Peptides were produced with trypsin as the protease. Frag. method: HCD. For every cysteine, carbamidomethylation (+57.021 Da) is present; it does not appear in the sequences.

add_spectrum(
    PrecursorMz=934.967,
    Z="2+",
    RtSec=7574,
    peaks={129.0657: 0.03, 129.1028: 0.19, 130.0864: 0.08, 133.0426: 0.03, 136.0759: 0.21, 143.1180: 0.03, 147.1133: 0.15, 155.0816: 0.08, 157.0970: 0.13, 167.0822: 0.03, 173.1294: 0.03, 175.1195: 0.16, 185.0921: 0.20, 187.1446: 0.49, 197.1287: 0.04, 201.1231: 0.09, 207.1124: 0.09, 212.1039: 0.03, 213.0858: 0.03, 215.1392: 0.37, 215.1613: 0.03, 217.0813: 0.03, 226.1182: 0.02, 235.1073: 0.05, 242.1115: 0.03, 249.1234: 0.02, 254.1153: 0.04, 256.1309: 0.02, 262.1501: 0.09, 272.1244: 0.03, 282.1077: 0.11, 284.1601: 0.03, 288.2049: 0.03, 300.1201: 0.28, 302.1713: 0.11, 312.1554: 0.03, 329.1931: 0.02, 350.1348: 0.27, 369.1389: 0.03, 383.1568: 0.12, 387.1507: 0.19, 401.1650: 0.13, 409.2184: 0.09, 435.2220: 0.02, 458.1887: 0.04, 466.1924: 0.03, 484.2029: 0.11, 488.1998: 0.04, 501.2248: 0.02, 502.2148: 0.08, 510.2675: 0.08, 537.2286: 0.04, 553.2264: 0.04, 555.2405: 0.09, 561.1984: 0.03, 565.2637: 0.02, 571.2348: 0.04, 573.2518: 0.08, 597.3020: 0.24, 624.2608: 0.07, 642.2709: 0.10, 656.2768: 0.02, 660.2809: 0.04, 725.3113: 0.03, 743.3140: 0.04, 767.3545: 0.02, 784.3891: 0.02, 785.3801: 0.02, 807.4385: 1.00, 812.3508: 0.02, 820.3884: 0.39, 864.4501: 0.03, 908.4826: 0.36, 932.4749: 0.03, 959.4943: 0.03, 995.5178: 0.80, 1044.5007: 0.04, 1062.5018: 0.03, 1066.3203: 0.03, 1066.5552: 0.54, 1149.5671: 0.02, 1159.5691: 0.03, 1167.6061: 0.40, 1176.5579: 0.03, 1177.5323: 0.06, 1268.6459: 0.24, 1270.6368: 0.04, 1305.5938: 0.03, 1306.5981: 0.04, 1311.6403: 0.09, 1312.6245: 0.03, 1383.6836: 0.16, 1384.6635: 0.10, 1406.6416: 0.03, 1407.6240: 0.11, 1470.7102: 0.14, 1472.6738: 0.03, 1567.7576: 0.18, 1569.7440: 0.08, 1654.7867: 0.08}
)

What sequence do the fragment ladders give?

The uncharged mass of the precursor at m/z 934.967 (2+) is 1867.919 Da.

y fragments, read from the C-terminus, starting with one water and one proton (19.018):
y1 175.1195: +156.1017 = R
y2 262.1501: +87.0306 = S
y3 409.2184: +147.0683 = F
y4 510.2675: +101.0491 = T
y5 597.3020: +87.0345 = S
y7 807.4385: +210.1365 = a gap consistent with L/I + P
y8 908.4826: +101.0441 = T
y9 995.5178: +87.0352 = S
y10 1066.5552: +71.0374 = A
y11 1167.6061: +101.0509 = T
y12 1268.6459: +101.0398 = T
y13 1383.6836: +115.0377 = D
y14 1470.7102: +87.0266 = S
y15 1567.7576: +97.0474 = P
y16 1654.7867: +87.0291 = S
MH+ - last y ion: 214.14 = a gap consistent with L/I + T

b series, read from the N-terminus, starting from a proton (1.007):
b2 215.1392: +214.1319 = a gap consistent with L/I + T
b3 302.1713: +87.0321 = S
b? 1062.5018: +760.3305 = a gap (residues unknown)
b? 1159.5691: +97.0673 = P

Across the two ladders, b 1159.5691 to the complement of y 597.3020: 113.06 = L/I

What the steps support is [gap 214.1319]SPSDTTASTPLSTFSR; they leave the rest open. Any L could be I.

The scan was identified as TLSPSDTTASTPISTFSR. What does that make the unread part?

- TL: calculated 214.132, observed 214.1319
Its calculated mass is 1867.916 Da, and the precursor gives 1867.919.

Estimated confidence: 0.99
Fragment annotation: {"y(1)": 175.1195, "y(2)": 262.1501, "y(3)": 409.2184, "y(4)": 510.2675, "y(5)": 597.3020, "y(7)": 807.4385, "y(8)": 908.4826, "y(9)": 995.5178, "y(10)": 1066.5552, "y(11)": 1167.6061, "y(12)": 1268.6459, "y(13)": 1383.6836, "y(14)": 1470.7102, "y(15)": 1567.7576, "y(15)++": 784.3891, "y(16)": 1654.7867, "b(2)": 215.1392, "b(3)": 302.1713, "b(11)": 1062.5018, "b(12)": 1159.5691, "b(2)-H2O": 197.1287, "b(3)-H2O": 284.1601, "b(8)-H2O": 785.3801, "b(11)-H2O": 1044.5007, "a(2)": 187.1446, "internal-SP-CO": 157.0970, "internal-SP-H2O": 167.0822, "internal-LS-CO": 173.1294, "internal-SP": 185.0921, "internal-LS": 201.1231, "internal-FS-CO": 207.1124, "internal-DT": 217.0813, "internal-FS": 235.1073, "internal-TF": 249.1234, "internal-SPS-H2O": 254.1153, "internal-SPS": 272.1244, "internal-PSD-H2O": 282.1077, "internal-PSD": 300.1201, "internal-SPSD": 387.1507, "internal-PSDT": 401.1650, "internal-PSDTT": 502.2148, "internal-PSDTTA": 573.2518}